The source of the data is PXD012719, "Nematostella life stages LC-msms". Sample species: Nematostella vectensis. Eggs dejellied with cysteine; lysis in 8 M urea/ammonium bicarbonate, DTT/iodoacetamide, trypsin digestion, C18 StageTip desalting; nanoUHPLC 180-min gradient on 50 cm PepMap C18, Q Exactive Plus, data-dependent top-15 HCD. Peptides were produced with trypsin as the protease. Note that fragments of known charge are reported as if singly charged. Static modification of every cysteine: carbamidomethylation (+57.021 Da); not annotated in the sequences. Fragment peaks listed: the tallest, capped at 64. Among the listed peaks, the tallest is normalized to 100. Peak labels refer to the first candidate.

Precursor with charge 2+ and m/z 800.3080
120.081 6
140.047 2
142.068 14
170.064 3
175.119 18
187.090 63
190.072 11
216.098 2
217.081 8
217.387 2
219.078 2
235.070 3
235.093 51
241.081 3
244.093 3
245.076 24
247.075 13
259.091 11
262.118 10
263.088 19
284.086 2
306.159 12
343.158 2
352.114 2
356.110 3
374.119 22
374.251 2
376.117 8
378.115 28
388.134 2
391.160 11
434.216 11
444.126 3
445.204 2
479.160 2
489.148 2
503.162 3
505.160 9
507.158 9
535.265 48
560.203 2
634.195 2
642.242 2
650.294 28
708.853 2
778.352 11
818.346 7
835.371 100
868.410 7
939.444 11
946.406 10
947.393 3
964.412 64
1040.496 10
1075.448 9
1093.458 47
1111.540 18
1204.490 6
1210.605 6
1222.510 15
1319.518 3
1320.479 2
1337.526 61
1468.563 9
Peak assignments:
175.119  y1 +R
306.159  y2 +M
434.216  y3 +Q
535.265  y4 +T
650.294  y5 +D
778.352  y6 +Q
835.371  y7 +G
964.412  y8 +E
1093.458  y9 +E
1222.510  y10 +E
1337.526  y11 +D
1468.563  y12 +M
263.088  b2 +MM
378.115  b3 +D
507.158  b4 +E
818.346  y7-NH3
946.406  y8-H2O
947.393  y8-NH3
1075.448  y9-H2O
1204.490  y10-H2O
1319.518  y11-H2O
245.076  b2-H2O
489.148  b4-H2O
235.093  a2
479.160  a4
216.098  QD-CO internal
217.081  DT internal
219.078  MD-CO internal
241.081  EE-H2O internal
244.093  QD internal
247.075  MD internal
259.091  EE internal
356.110  DEE-H2O internal
374.119  DEE internal
376.117  MDE internal
388.134  EEE internal
503.162  DEEE internal
505.160  MDEE internal
Suggested sequence: MMDEEEGQDTQMR (confidence 99%)
Formula: C60H98N18O27S3
Calculated monoisotopic mass: 1598.6011 Da
Mass error: +0.2 ppm
Matched intensity: 77%
Backbone bonds with an ion: 12 of 12
Residues whose order the peaks leave open: none